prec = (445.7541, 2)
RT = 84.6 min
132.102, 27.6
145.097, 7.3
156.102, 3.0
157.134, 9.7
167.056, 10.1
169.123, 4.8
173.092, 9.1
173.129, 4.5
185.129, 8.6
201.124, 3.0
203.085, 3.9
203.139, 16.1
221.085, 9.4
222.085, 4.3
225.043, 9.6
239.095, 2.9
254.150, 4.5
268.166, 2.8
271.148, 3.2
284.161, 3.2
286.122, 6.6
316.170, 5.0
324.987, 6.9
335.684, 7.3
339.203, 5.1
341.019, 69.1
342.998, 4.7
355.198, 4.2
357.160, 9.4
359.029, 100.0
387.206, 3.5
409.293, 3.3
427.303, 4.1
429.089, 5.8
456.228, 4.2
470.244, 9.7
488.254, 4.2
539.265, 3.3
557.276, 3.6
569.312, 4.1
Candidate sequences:
#1 IAMATVTAL, probability 99%
Modifications: none; Bonds covered: 6 of 8; Precursor neutral mass: 889.494 Da; Order taken from the database: I1-A2, V6-T7
Peak identities: 132.102 -> y1, 203.139 -> y2, 185.129 -> b2, 316.170 -> b3, 387.206 -> b4, 488.254 -> b5, 470.244 -> b5-H2O, 569.312 -> b6-H2O, 157.134 -> a2

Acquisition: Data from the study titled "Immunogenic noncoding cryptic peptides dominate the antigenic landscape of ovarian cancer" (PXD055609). The specimen is from Homo sapiens. Conditions of this sample: clinical group: metastatic ovarian cancer; extract: HLA class I immunopeptidome. No enzymatic digestion preceded the measurement of these peptides. Instrument = Orbitrap Eclipse; fragmentation = HCD.